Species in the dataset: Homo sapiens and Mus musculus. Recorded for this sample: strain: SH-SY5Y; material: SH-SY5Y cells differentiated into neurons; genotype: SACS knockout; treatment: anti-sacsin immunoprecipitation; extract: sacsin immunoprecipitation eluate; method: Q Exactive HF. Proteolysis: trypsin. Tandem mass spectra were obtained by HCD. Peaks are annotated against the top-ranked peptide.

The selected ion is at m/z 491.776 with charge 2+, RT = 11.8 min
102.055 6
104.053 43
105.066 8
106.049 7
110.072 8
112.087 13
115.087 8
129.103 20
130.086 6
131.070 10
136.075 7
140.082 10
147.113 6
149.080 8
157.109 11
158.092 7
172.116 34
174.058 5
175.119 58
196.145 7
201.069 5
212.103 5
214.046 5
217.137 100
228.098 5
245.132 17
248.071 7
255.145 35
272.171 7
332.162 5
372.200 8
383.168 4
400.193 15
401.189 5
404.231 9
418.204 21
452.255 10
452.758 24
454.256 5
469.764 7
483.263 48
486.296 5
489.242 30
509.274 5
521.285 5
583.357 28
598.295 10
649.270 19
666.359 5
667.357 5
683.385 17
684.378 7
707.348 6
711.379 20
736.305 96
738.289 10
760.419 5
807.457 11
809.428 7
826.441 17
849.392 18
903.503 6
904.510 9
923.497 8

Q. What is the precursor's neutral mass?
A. By the relation M = (m/z − 1.00728) × 2, M is 981.537 Da.

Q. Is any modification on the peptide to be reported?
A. No reportable modification.

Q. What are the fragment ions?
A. 175.119 y1; 483.263 prec-NH3++; 255.145 y2-NH3; 583.357 y5; 711.379 b6; 826.441 y7; 683.385 a6; 400.193 b3; 112.087 imm. R-NH3; 157.109 y1-H2O; 598.295 b5; 372.200 a3; 158.092 y1-NH3; 272.171 y2; 102.055 imm. E; 383.168 b3-NH3

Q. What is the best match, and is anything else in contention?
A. RNEPTLPR (0.99)

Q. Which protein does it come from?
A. Rho GTPase-activating protein 36 (ARHGAP36, Q6ZRI8, Homo sapiens), residues 170 to 177; the same sequence is also encoded elsewhere (other genes: 1).